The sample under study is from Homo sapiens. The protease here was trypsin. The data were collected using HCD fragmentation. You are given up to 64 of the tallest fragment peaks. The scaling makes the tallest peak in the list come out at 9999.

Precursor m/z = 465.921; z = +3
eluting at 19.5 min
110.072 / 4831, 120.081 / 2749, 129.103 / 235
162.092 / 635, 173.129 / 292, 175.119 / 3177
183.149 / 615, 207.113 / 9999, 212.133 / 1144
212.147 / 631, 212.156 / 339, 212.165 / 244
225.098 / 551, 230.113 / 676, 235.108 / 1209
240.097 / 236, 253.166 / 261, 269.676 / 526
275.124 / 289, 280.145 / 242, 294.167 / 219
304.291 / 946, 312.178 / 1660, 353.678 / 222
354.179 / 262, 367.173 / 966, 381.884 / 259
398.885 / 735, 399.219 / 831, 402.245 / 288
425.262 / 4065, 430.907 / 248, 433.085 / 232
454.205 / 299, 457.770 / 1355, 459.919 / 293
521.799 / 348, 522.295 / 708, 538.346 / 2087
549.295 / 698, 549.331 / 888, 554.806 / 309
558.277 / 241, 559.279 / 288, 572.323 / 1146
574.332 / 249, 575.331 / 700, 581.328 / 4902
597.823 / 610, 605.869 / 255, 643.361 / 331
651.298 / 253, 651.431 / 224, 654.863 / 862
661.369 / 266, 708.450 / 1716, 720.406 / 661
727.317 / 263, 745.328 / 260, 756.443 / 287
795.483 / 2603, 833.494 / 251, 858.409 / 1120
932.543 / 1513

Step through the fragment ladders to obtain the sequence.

The precursor at m/z 465.921, charge 3+, has a neutral mass of 1394.741 Da.

y ladder from the C-terminus, baseline water + proton = 19.018:
y1 175.119: +156.101 = R
y2 312.178: +137.059 = H
y3 425.262: +113.084 = L/I
y4 538.346: +113.084 = L/I
y5 651.431: +113.085 = L/I
y6 708.450: +57.019 = G
y7 795.483: +87.033 = S
y8 932.543: +137.060 = H
Beyond the last y ion, up to the whole peptide (MH+): 463.21 = a stretch of undetermined residues

We read the b series from the N-terminus, starting from a proton (1.007):
b2 235.108: +234.101 = a gap consistent with A + Y, or F + S, or H + P
b? 745.328: +510.220 = a stretch of undetermined residues
b? 858.409: +113.081 = L/I

Between the cleavages of b 235.108 and y 932.543, by the precursor mass: 229.10 = a gap consistent with Q + T

Result: [234.101 Da][229.10 Da]HSGLLLHR, incomplete where a mass is shown. L stands for leucine or isoleucine, which have the same mass.

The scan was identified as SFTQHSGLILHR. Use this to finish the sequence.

234.101 Da is SF, whose residues add up to 234.100.
229.10 Da is TQ, whose residues add up to 229.106.
The whole peptide comes to 1394.742 Da, against 1394.741 measured.

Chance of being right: 99%
Explained peaks:
207.113: a2
581.328: y10(2+)
110.072: H immonium
425.262: y3
175.119: y1
120.081: F immonium
795.483: y7
538.346: y4
708.450: y6
312.178: y2
932.543: y8
457.770: y8-18(2+)
235.108: b2
572.323: y10-18(2+)
858.409: b8
367.173: internal TQH
654.863: y11(2+)
522.295: y9-17(2+)
230.113: internal TQ
225.098: internal HS
269.676: y4(2+)
521.799: y9-18(2+)
454.205: internal TQHS
459.919: precursor-18(3+)
727.317: b7-18
745.328: b7
651.431: y5
294.167: y2-18